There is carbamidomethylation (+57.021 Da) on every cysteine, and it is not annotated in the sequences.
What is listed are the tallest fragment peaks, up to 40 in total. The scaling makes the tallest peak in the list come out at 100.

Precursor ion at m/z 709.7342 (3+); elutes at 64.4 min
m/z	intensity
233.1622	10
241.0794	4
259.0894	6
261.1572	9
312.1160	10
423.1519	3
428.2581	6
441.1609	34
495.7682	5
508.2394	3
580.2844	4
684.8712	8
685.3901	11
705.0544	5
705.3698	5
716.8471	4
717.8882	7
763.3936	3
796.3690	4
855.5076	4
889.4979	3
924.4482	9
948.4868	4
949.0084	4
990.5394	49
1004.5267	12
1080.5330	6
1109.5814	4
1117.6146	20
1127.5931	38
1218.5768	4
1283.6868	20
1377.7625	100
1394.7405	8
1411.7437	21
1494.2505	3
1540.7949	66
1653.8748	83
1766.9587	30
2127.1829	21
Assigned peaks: 2127.1829: parent; 685.3901: y_7; 428.2581: y_4; 855.5076: y_9
Plausible peptides:
  RLPVQDVYSITGIGTVPVGR	0.35
  something unlisted	0.65

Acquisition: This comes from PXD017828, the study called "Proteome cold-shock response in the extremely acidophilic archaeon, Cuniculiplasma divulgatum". The sample derives from Cuniculiplasma divulgatum. The study asks how the acidophilic archaeon Cuniculiplasma divulgatum responds to a short cold shock. Triplicate exponential cultures grown at 37 °C were split; one half was placed at 0 °C for 3 h while the other half stayed at 37 °C, and intracellular proteomes were compared by label-free quantification. Sample conditions: strain: S5 (JCM 30642T); material: cells; medium: modified DSMZ medium 88. Digested with trypsin.